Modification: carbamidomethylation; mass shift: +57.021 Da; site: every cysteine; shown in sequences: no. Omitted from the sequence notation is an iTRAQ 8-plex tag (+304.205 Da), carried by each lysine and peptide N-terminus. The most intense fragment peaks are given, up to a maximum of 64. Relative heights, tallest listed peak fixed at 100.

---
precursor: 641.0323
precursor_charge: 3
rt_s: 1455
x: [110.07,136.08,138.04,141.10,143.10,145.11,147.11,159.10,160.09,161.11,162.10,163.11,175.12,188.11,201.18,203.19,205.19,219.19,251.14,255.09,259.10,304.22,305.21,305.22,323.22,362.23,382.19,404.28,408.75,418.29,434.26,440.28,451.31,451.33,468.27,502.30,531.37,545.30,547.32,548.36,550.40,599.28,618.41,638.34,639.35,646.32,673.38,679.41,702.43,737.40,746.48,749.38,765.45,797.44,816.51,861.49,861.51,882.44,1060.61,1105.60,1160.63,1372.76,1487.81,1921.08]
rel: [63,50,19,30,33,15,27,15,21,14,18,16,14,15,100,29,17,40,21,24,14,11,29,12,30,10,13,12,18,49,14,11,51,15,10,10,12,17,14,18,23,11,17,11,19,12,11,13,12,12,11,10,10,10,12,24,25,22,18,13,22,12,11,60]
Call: LLSQDPFHEVK
P(correct): 0.99
Also possible: n/a
Modifications: only the fixed ones
Molecular formula: C74[13C]14H141N21[15N]2O24
Precursor error: -9.3 ppm
Cleavages seen: 9 of 10
Measured neutral mass: 1920.075 Da
Stretches of unproven order: P6-F7
Labelled peaks:
* 110.07 = imm. H
* 382.19 = int. PFH
* 408.75 = y4++
* 418.29 = b1
* 451.31 = y1
* 531.37 = b2
* 550.40 = y2
* 618.41 = b3
* 679.41 = y3
* 746.48 = b4
* 861.51 = b5
* 1060.61 = y6
* 1105.60 = b7
* 1921.08 = p

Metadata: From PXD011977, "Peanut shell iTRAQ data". Species of origin: Arachis hypogaea. Sample details: run type: fraction series; material: shell; extract: high-pH reversed-phase peptide fraction; itraq channels: mixed treatment conditions. Digested with trypsin. Instrument | TripleTOF 5600.